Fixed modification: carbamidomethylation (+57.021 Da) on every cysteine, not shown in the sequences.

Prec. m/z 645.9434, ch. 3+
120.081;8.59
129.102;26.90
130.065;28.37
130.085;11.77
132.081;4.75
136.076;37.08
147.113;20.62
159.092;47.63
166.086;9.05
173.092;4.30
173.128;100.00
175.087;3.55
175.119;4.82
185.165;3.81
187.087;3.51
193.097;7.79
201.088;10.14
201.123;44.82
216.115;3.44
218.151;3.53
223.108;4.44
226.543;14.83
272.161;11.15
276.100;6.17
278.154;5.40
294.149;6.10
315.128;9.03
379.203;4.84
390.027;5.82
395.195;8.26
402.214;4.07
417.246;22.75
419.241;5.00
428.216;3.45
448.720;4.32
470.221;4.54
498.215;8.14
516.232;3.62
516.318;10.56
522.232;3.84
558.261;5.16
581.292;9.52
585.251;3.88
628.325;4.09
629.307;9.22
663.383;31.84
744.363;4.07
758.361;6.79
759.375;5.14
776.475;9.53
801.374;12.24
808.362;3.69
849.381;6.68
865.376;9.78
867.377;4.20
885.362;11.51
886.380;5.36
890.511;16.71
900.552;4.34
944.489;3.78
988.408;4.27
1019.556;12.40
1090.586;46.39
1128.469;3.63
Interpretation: VM(ox)NHSWGGWGYSYTM(ox)K (confidence 0.99)
Mods: oxidation on M2 and oxidation on M15
Calculated monoisotopic mass: 1934.8080 Da
Error: +0.2 ppm
Matched intensity: 30%
Cleavages seen: 9 of 15
Stretches of unproven order: V1-H4, W6-G8, Y11-S12
Assigned peaks: 129.102: y1-18 | 130.085: y1-17 | 136.076: Imm-Y | 147.113: y1 | 159.092: Imm-W | 294.149: y2 | 395.195: y3 | 470.221: a4 | 498.215: b4 | 558.261: y4 | 581.292: y5-64 | 585.251: b5 | 801.374: y7-64 | 808.362: y6 | 865.376: y7 | 885.362: b8 | 1128.469: b10

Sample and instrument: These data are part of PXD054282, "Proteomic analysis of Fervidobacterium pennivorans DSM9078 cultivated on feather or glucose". Sampled organism(s): Fervidobacterium pennivorans DSM 9078. Sample details: strain: DSM 9078; genome: CP003260. Enzyme used for proteolysis: trypsin. MS/MS acquired on Orbitrap Exploris 480.